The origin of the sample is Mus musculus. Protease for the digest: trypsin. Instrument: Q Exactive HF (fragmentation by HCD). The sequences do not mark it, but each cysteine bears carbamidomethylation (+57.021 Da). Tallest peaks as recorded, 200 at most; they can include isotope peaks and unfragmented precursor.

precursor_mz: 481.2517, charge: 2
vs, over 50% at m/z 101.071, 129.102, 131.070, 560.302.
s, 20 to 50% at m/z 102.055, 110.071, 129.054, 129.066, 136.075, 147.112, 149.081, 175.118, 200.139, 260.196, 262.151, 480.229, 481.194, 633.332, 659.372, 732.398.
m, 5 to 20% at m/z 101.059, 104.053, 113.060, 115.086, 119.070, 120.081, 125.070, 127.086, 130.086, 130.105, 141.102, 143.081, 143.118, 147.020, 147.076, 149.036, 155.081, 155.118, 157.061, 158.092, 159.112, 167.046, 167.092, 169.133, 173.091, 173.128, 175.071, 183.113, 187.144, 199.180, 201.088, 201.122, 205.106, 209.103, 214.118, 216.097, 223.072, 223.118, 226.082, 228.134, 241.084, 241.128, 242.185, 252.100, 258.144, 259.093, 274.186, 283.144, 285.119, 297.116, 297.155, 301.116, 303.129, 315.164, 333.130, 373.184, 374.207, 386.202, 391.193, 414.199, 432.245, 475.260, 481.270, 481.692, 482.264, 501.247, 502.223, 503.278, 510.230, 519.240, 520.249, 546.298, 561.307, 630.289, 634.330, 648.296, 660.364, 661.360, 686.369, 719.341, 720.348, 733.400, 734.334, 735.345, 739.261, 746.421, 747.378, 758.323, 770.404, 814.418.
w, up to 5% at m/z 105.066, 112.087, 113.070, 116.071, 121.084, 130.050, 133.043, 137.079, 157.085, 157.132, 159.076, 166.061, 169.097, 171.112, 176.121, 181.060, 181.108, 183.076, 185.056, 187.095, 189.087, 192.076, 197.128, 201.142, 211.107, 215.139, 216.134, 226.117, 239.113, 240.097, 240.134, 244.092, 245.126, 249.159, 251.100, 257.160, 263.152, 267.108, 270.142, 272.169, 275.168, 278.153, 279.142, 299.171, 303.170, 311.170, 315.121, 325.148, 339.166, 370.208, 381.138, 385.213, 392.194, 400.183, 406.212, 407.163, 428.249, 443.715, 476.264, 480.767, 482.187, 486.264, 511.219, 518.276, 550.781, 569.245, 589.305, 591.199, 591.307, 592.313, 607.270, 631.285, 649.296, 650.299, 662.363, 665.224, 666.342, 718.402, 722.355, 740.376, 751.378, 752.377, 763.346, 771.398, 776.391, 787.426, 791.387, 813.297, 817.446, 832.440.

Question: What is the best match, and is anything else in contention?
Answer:
- SSQVGAGDLK, 0.99

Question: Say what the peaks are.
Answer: 147.112 y_1; 260.196 y_2; 432.245 y_4; 503.278 y_5; 560.302 y_6; 659.372 y_7; 787.426 y_8; 175.071 b_2; 303.129 b_3; 129.102 y_1-H2O; 130.086 y_1-NH3; 770.404 y_8-NH3; 385.213 y_8-H2O++; 157.061 b_2-H2O; 285.119 b_3-H2O; 147.076 a_2; 101.071 Q immonium; 130.105 y_1-H2O isotope; 561.307 y_6 isotope
Probable co-eluting peptide: LKADYEAEQESR (3+), giving 175.118 y_1; 242.185 b_2; 262.151 y_2; 391.193 y_3; 428.249 b_4; 648.296 y_5; 791.387 b_7